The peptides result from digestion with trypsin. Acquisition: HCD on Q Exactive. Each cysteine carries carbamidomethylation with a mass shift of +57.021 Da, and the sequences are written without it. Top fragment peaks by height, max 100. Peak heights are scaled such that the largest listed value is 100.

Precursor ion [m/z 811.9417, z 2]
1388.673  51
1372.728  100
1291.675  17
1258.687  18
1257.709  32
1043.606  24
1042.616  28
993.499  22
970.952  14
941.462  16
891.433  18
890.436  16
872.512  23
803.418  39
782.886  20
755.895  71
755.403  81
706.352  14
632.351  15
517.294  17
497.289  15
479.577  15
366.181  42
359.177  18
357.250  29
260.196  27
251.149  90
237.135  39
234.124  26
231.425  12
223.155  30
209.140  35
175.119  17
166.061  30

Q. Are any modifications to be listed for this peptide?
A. No, there is none to report.

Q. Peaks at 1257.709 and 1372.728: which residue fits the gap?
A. The residue matching the gap of 115.019 is aspartate (D), residue mass 115.027.

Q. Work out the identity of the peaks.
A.
mz,ion
223.155,a2
251.149,b2
260.196,y2
366.181,b3
517.294,y4
755.403,y13++
803.418,precursor-NH3++
872.512,y7
993.499,b9
1042.616,y9
1257.709,y11
1372.728,y12

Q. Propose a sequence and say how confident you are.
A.
- IHDNTGLLELEQIK (firm)

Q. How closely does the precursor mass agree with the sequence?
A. Calculated m/z 811.9410 implies an error of +0.8 ppm.

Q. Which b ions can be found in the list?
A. b2, b3 and b9.

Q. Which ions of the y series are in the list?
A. y2, y4, y7, y9, y11, y12 and y13.

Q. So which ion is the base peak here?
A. You are looking at y12 at m/z 1372.728, which corresponds to the last 12 residues (DNTGLLELEQIK), charge 1+.